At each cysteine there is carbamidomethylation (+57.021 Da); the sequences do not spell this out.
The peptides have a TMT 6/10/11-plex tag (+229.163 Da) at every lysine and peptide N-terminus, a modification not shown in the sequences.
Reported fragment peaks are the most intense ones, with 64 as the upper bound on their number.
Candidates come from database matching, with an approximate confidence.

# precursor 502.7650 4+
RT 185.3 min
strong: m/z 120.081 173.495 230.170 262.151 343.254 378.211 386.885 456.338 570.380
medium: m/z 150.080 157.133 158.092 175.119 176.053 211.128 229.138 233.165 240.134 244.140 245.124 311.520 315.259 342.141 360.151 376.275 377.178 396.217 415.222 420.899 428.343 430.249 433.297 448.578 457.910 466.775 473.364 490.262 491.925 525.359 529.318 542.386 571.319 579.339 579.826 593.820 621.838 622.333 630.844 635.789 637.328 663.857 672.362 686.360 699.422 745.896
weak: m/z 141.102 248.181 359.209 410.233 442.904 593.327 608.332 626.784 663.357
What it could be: {"ILNPAAIPEGQFIDSR + a calcium ion in place of two protons (+37.947 Da) (site open)": "probable, 90%"}
Measured neutral mass: 2007.031 Da
Labelled peaks:
262.151	y2
570.380	b3
343.254	b1
120.081	F immonium
456.338	b2
230.170	tag ion
377.178	y3
175.119	y1
315.259	a1
490.262	y4
158.092	y1-NH3
637.328	y5
360.151	y3-NH3
245.124	y2-NH3
542.386	a3
244.140	y2-H2O
240.134	internal PAA
635.789	y11 2+
428.343	a2
626.784	y11-H2O 2+

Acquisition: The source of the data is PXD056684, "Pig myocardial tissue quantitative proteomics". The analysed material came from Sus scrofa domesticus. Recorded for this sample: strain: Large White; material: myocardial tissue. Proteins were cut into peptides with trypsin. Measured on Orbitrap Fusion (HCD).